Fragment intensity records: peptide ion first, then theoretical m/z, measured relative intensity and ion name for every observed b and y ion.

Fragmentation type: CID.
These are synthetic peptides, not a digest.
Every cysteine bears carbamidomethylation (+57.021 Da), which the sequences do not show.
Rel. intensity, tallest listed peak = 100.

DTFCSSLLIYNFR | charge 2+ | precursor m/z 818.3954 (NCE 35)
322.1874	6	y(2)
364.1503	1	b(3)
436.2303	22	y(3)
513.2925	1	y(8)²⁺
524.1810	3	b(4)
599.2936	100	y(4)
611.2130	1	b(5)
636.8239	2	y(10)²⁺
698.2450	4	b(6)
710.3581	12	y(11)²⁺
712.3777	44	y(5)
760.8820	1	y(12)²⁺
811.3291	2	b(7)
825.4617	30	y(6)
924.4131	27	b(8)
938.5458	10	y(7)
1025.5779	8	y(8)
1037.4972	53	b(9)
1112.6099	12	y(9)
1200.5605	17	b(10)
1272.6405	7	y(10)
1314.6035	5	b(11)
1419.7090	1	y(11)
1461.6719	3	b(12)

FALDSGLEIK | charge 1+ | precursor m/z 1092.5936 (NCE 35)
332.1969	2	b(3)
389.2395	7	y(3)
447.2238	12	b(4)
502.3235	14	y(4)
534.2559	7	b(5)
559.3450	16	y(5)
591.2773	10	b(6)
646.3770	100	y(6)
704.3614	14	b(7)
761.4039	23	y(7)
833.4039	70	b(8)
874.4880	24	y(8)
945.5251	4	y(9)
946.4880	31	b(9)

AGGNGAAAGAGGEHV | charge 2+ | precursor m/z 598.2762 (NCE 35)
186.0873	1	b(3)
255.1452	7	y(2)
300.1302	6	b(4)
349.1668	1	y(8)²⁺
357.1517	2	b(5)
384.1878	3	y(3)
420.2039	1	y(10)²⁺
428.1888	6	b(6)
441.2092	10	y(4)
448.7147	1	y(11)²⁺
498.2307	37	y(5)
499.2259	12	b(7)
505.7361	3	y(12)²⁺
534.2469	8	y(13)²⁺
539.7367	17	b(14)²⁺
562.7576	4	y(14)²⁺
569.2678	15	y(6)
570.2631	13	b(8)
626.2892	100	y(7)
627.2845	25	b(9)
697.3264	84	y(8)
698.3217	29	b(10)
755.3431	3	b(11)
768.3635	99	y(9)
812.3646	1	b(12)
839.4006	18	y(10)
896.4221	21	y(11)
941.4072	3	b(13)
1010.4650	1	y(12)
1067.4865	1	y(13)
1078.4661	1	b(14)
1124.5079	1	y(14)

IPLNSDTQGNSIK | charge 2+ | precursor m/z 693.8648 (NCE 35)
211.1441	2	b(2)
260.1969	1	y(2)
324.2282	2	b(3)
347.2289	2	y(3)
374.2034	1	y(7)²⁺
438.2711	3	b(4)
461.2718	2	y(4)
475.2329	1	y(9)²⁺
518.2933	6	y(5)
525.3031	2	b(5)
532.2543	1	y(10)²⁺
588.7964	3	y(11)²⁺
637.3228	100	y(12)²⁺
640.3301	9	b(6)
646.3519	3	y(6)
741.3777	1	b(7)
747.3995	12	y(7)
862.4265	7	y(8)
869.4363	3	b(8)
926.4578	1	b(9)
949.4585	16	y(9)
1040.5007	2	b(10)
1063.5015	26	y(10)
1127.5327	2	b(11)
1176.5854	16	y(11)
1240.6168	3	b(12)
1273.6383	2	y(12)

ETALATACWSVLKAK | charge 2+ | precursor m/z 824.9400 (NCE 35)
231.0975	1	b(2)
302.1347	6	b(3)
346.2449	9	y(3)
415.2187	5	b(4)
416.2580	1	y(7)²⁺
459.3289	12	y(4)
486.2558	8	b(5)
496.2733	2	y(8)²⁺
531.7919	1	y(9)²⁺
558.3973	7	y(5)
582.3157	5	y(10)²⁺
587.3035	4	b(6)
617.8343	15	y(11)²⁺
645.4294	18	y(6)
658.3406	3	b(7)
674.3763	22	y(12)²⁺
709.8948	38	y(13)²⁺
716.3687	1	b(13)²⁺
751.8872	2	b(14)²⁺
760.4187	16	y(14)²⁺
818.3713	1	b(8)
831.5087	12	y(7)
991.5394	57	y(8)
1004.4506	3	b(9)
1062.5764	58	y(9)
1091.4827	1	b(10)
1163.6241	100	y(10)
1190.5510	2	b(11)
1234.6613	68	y(11)
1303.6351	7	b(12)
1347.7454	8	y(12)
1418.7825	2	y(13)
1431.7301	4	b(13)
1502.7672	9	b(14)
1519.8301	1	y(14)

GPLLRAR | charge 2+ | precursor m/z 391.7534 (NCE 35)
155.0815	69	b(2)
175.1190	100	y(1)
246.1561	59	y(2)
258.1743	20	y(4)²⁺
268.1656	51	b(3)
269.1790	11	b(5)²⁺
304.6976	9	b(6)²⁺
314.7163	28	y(5)²⁺
363.2427	93	y(6)²⁺
381.2496	19	b(4)
402.2572	30	y(3)
515.3412	65	y(4)
537.3508	55	b(5)
608.3879	72	b(6)
628.4253	28	y(5)
725.4781	1	y(6)

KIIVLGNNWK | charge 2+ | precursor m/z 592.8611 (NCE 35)
242.1863	7	b(2)
284.2151	1	b(5)²⁺
309.6534	1	y(5)²⁺
333.1921	3	y(2)
355.2704	11	b(3)
366.1954	1	y(6)²⁺
415.7296	1	y(7)²⁺
447.2350	3	y(3)
454.3388	19	b(4)
472.2716	2	y(8)²⁺
519.8083	1	b(9)²⁺
528.8137	1	y(9)²⁺
561.2780	7	y(4)
567.4229	39	b(5)
618.2994	75	y(5)
624.4443	4	b(6)
731.3835	59	y(6)
738.4872	2	b(7)
830.4519	59	y(7)
852.5302	6	b(8)
943.5359	100	y(8)
1038.6095	8	b(9)
1056.6200	49	y(9)

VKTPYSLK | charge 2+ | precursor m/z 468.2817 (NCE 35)
147.1128	3	y(1)
228.1707	28	b(2)
260.1969	1	y(2)
295.1708	1	b(5)²⁺
304.1761	1	y(5)²⁺
329.2183	9	b(3)
338.6869	1	b(6)²⁺
347.2289	1	y(3)
354.7000	1	y(6)²⁺
395.2289	1	b(7)²⁺
418.7475	12	y(7)²⁺
426.2711	1	b(4)
510.2922	1	y(4)
589.3344	1	b(5)
607.3450	32	y(5)
676.3665	1	b(6)
708.3926	100	y(6)
789.4505	4	b(7)
836.4876	1	y(7)